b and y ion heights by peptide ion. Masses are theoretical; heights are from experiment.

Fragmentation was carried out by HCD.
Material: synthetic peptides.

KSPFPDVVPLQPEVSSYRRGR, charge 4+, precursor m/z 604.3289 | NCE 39
175.119 <67> y1
232.140 <9> y2
402.883 <8> y10+++
460.255 <5> b4
490.773 <11> y8++
515.615 <4> y13+++
555.294 <6> y9++
603.821 <100> y10++
667.850 <29> y11++
672.335 <41> b6
676.358 <8> b18+++
724.392 <18> y12++
771.404 <34> b7
772.918 <63> y13++
822.452 <8> y14++
870.472 <18> b8

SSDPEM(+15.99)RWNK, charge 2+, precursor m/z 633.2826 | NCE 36
147.113 <16> y1
175.071 <17> b2
261.156 <12> y2
290.098 <13> b3
375.689 <3> y5++
387.151 <2> b4
440.211 <3> y6++
447.235 <4> y3
488.737 <100> y7++
546.251 <8> y8++
589.767 <3> y9++
603.336 <9> y4
750.372 <16> y5
819.330 <5> b7
879.414 <16> y6
976.467 <39> y7
1091.494 <6> y8
1119.452 <1> b9

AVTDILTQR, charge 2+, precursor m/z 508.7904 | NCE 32
171.113 <31> b2
175.119 <9> y1
272.160 <5> b3
303.178 <5> y2
315.700 <1> y5++
373.214 <1> y6++
387.187 <9> b4
404.225 <28> y3
423.738 <1> y7++
500.271 <7> b5
517.309 <51> y4
630.393 <45> y5
745.420 <35> y6
846.468 <100> y7
945.536 <1> y8

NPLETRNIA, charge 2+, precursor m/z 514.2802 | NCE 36
203.139 <3> y2
212.103 <9> b2
325.187 <8> b3
356.193 <6> b6++
408.732 <2> y7++
454.230 <1> b4
457.259 <9> y8++
473.283 <8> y4
574.331 <49> y5
703.373 <100> y6
711.378 <7> b6
816.457 <55> y7
825.421 <6> b7
913.510 <6> y8

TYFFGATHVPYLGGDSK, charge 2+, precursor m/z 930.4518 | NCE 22
147.113 <5> y1
234.145 <44> y2
265.118 <18> b2
349.172 <3> y3
406.193 <4> y4
412.187 <19> b3
463.214 <22> b8++
463.215 <22> y5
559.255 <4> b4
576.299 <12> y6
616.277 <3> b5
651.328 <8> y13++
687.314 <6> b6
724.862 <28> y14++
739.362 <3> y7
788.361 <4> b7
798.396 <51> y15++
813.883 <2> b15++
836.415 <100> y8
879.928 <6> y16++
925.420 <22> b8
935.483 <22> y9
1024.489 <70> b9
1072.542 <22> y10
1121.542 <2> b10
1173.590 <19> y11
1244.627 <5> y12
1284.605 <4> b11
1301.648 <19> y13
1397.689 <10> b12
1448.717 <11> y14
1595.785 <3> y15
1626.759 <17> b15
1713.791 <3> b16

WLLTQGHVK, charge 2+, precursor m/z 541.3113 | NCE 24
147.113 <6> y1
246.181 <4> y2
300.171 <51> b2
383.240 <1> y3
391.730 <5> y7++
413.255 <9> b3
440.262 <7> y4
448.272 <3> y8++
514.302 <2> b4
568.320 <8> y5
669.368 <36> y6
782.452 <100> y7
836.441 <2> b7
895.536 <15> y8
935.510 <5> b8

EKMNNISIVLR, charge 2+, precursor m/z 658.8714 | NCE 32
175.119 <19> y1
258.145 <11> b2
288.203 <10> y2
387.271 <20> y3
389.185 <22> b3
500.355 <14> y4
503.228 <3> b4
587.388 <89> y5
594.350 <24> y10++
617.271 <2> b5
700.472 <35> y6
730.355 <3> b6
814.515 <35> y7
928.557 <72> y8
1029.540 <1> b9
1059.598 <100> y9

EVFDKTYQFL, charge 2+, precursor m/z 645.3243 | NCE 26
132.102 <27> y1
229.118 <41> b2
279.170 <100> y2
376.187 <2> b3
407.229 <6> y3
442.213 <1> b7++
491.214 <2> b4
506.243 <8> b8++
531.269 <4> y8++
570.292 <2> y4
579.777 <5> b9++
671.340 <2> y5
720.356 <4> b6
799.435 <10> y6
883.420 <10> b7
914.462 <25> y7
1011.478 <55> b8
1061.530 <95> y8
1158.547 <9> b9
1160.599 <2> y9

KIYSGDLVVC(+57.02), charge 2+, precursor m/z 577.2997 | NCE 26
179.048 <100> y1
278.117 <74> y2
377.185 <1> y3
389.211 <1> b7++
405.250 <2> b3
438.745 <3> b8++
492.282 <2> b4
664.330 <6> b6
777.414 <24> b7
876.483 <83> b8
975.551 <57> b9

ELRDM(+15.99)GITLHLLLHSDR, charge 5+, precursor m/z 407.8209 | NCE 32
175.119 <50> y1
189.093 <1> y3++
257.622 <44> y4++
290.146 <21> y2
314.164 <22> y5++
330.854 <44> y8+++
368.549 <10> y9+++
370.706 <19> y6++
377.178 <100> y3
402.231 <21> y10+++
427.248 <27> y7++
439.926 <2> y11+++
458.933 <1> y12+++
495.778 <70> y8++
514.237 <65> y4
552.320 <10> y9++
602.844 <19> y10++
627.321 <51> y5
740.405 <64> y6
853.489 <36> y7
990.548 <4> y8

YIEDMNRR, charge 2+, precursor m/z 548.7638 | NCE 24
175.119 <19> y1
277.155 <27> b2
288.655 <100> y4++
346.169 <49> y5++
406.197 <8> b3
410.690 <31> y6++
467.232 <12> y7++
521.224 <27> b4
576.303 <30> y4
691.330 <5> y5
820.373 <71> y6
922.409 <23> b7

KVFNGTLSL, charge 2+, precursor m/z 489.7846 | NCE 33
132.102 <76> y1
219.134 <100> y2
228.171 <4> b2
273.655 <1> b5++
324.179 <2> b6++
332.218 <2> y3
375.239 <8> b3
424.237 <3> b8++
489.282 <3> b4
546.303 <6> b5
604.330 <1> y6
647.351 <28> b6
760.435 <28> b7
847.467 <14> b8

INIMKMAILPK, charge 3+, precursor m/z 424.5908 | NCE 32
147.113 <18> y1
228.134 <39> b2
244.166 <100> y2
341.218 <6> b3
357.250 <19> y3
400.757 <8> y7++
466.277 <7> y8++
470.334 <4> y4
472.259 <4> b4
522.819 <2> y9++
541.371 <13> y5
579.841 <8> y10++
672.411 <21> y6
731.394 <2> b6
800.506 <17> y7
802.431 <7> b7
915.515 <5> b8
931.547 <15> y8

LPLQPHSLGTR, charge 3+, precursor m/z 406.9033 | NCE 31
175.119 <28> y1
211.144 <35> b2
333.188 <15> y3
335.685 <12> y6++
384.212 <40> y7++
446.272 <12> y4
448.241 <11> y8++
504.783 <18> y9++
533.304 <36> y5
553.309 <39> y10++
767.416 <100> y7
895.474 <11> y8